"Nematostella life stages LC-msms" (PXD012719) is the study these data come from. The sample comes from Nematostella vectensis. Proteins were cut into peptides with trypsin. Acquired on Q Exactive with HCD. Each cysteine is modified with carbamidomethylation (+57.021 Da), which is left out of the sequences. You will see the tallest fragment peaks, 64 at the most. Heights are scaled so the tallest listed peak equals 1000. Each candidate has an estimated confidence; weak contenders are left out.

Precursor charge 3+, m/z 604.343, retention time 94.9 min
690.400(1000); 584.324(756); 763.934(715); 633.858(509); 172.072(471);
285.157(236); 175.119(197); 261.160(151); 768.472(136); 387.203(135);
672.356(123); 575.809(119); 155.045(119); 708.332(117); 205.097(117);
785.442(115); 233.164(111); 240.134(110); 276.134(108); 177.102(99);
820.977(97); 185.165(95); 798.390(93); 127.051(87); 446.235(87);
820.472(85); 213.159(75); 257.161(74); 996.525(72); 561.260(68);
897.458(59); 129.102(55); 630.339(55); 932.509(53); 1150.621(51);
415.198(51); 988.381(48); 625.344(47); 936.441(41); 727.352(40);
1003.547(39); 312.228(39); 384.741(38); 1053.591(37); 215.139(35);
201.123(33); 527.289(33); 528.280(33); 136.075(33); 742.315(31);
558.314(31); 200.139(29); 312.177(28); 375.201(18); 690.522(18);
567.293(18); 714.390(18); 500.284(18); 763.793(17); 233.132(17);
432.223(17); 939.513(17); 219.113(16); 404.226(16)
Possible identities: {"GNLFLVPNGIRPVMQR": "very likely, 90%"}
Formula: C81H135N25O20S; Matched intensity: 69%; Cleavages seen: 7 of 15; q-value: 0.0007; Source protein: C2 domain-containing protein (NEMVEDRAFT_v1g50268, A7SHC0); Protein positions: 1073-1088; Taxon: Nematostella vectensis; Neutral mass: 1810.007 Da; Residues the ladder does not order: G1-N2, P7-R11, P12-Q15
Annotated peaks: {"155.045": "b2-17", "172.072": "b2", "175.119": "y1", "185.165": "internal LV-28", "213.159": "internal LV", "233.164": "internal LF-28", "257.161": "a3", "261.160": "internal LF", "285.157": "b3", "375.201": "internal NLF", "404.226": "a4", "415.198": "b4-17", "432.223": "b4", "528.280": "b5-17", "575.809": "y10-17(2+)", "584.324": "y10(2+)", "625.344": "y11-17(2+)", "630.339": "y5", "633.858": "y11(2+)", "690.400": "y12(2+)", "763.934": "y13(2+)", "820.472": "y14(2+)", "820.977": "y14(2+) 13C", "939.513": "y8-17", "1150.621": "y10-17"}